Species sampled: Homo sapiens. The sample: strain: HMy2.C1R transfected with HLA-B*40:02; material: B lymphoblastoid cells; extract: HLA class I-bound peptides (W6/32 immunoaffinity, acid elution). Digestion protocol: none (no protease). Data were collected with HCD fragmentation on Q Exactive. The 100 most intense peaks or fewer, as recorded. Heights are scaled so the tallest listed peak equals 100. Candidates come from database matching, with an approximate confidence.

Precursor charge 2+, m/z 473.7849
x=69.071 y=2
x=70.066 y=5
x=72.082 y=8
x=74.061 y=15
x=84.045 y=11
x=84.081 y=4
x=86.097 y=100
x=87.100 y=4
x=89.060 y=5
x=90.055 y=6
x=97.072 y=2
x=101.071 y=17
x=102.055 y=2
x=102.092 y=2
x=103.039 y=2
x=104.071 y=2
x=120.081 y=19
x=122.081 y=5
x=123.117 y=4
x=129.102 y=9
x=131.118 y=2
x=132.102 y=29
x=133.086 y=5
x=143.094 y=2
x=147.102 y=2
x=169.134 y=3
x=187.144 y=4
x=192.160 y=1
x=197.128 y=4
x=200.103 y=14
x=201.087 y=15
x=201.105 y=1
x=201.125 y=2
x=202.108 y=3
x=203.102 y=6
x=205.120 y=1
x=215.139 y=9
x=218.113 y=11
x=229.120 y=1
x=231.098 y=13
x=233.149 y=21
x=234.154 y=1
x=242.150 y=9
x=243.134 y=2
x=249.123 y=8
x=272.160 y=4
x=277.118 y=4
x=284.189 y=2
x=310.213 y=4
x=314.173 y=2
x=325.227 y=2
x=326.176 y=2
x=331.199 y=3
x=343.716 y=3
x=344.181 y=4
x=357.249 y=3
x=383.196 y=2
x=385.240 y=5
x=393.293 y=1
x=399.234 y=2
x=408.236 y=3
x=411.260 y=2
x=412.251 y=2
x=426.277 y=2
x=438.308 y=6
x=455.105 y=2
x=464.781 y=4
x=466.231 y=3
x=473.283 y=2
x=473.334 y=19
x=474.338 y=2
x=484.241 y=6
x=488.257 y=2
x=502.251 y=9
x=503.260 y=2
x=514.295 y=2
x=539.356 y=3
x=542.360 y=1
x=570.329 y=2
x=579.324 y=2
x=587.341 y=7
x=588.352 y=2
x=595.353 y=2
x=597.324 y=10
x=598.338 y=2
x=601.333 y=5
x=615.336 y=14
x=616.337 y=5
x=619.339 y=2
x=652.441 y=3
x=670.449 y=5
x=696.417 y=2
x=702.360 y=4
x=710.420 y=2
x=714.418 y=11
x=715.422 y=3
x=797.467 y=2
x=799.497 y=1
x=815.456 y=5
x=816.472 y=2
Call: FEKPVLTL
ID confidence: almost certain
Lower-ranked matches: none
Modified residues: none; Calculated monoisotopic mass: 945.5535 Da; Mass error: +1.8 ppm; Matched intensity: 50%; Bonds covered: 6 of 7; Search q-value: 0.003; Protein's organism: Homo sapiens; Order not shown by the fragments: P4-V5
Labelled peaks:
| m/z | ion |
|---|---|
| 70.066 | Imm-P |
| 72.082 | Imm-V |
| 74.061 | Imm-T |
| 84.045 | Imm-E-H2O |
| 84.081 | Imm-K-NH3 |
| 86.097 | Imm-L/I |
| 87.100 | Imm-L/I+i |
| 102.055 | Imm-E |
| 120.081 | Imm-F |
| 132.102 | y1 |
| 169.134 | internal PV-CO |
| 197.128 | internal PV |
| 215.139 | y2-H2O |
| 233.149 | y2 |
| 234.154 | y2+i |
| 249.123 | a2 |
| 277.118 | b2 |
| 310.213 | internal PVL |
| 399.234 | b7-H2O²⁺ |
| 408.236 | b7²⁺ |
| 411.260 | internal PVLT |
| 438.308 | internal KPVL |
| 464.781 | precursor-H2O²⁺ |
| 542.360 | y5 |
| 601.333 | b5 |
| 652.441 | y6-H2O |
| 670.449 | y6 |
| 714.418 | b6 |
| 715.422 | b6+i |
| 799.497 | y7 |